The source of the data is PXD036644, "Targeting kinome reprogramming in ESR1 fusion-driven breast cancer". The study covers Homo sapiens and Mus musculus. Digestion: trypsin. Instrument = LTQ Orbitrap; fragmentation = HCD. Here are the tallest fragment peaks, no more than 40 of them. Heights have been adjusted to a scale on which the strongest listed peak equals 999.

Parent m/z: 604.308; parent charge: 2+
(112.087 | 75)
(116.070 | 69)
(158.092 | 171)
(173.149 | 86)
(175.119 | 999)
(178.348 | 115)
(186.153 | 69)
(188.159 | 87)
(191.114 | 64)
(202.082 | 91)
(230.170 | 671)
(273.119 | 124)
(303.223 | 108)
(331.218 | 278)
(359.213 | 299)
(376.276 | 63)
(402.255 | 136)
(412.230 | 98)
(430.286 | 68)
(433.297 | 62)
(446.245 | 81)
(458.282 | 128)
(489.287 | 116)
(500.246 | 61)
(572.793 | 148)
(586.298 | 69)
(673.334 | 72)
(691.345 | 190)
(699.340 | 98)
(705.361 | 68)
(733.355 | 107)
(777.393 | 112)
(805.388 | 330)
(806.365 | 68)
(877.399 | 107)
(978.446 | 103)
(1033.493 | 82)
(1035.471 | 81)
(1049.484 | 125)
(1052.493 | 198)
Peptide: [TMT6plex]-TASDSNLDR 0.98
Modified residues: a TMT 6/10/11-plex tag on the N-terminus; Calculated mass: 1206.6043 Da; Matched intensity: 63%; Cleavages seen: 6 of 8; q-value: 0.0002; Protein match: Coiled-coil domain-containing protein 28A (CCDC28A, Q8IWP9)
Ion assignments: 112.087 [imm(R-NH3)] | 158.092 [y1-NH3] | 175.119 [y1] | 202.082 [internal SN] | 230.170 [intact tag] | 273.119 [y2-NH3] | 303.223 [a1] | 331.218 [b1] | 402.255 [b2] | 489.287 [b3] | 500.246 [y4-NH3] | 586.298 [b4-H2O] | 673.334 [b5-H2O] | 691.345 [b5] | 777.393 [a6] | 805.388 [b6] | 806.365 [y7] | 877.399 [y8] | 1033.493 [b8]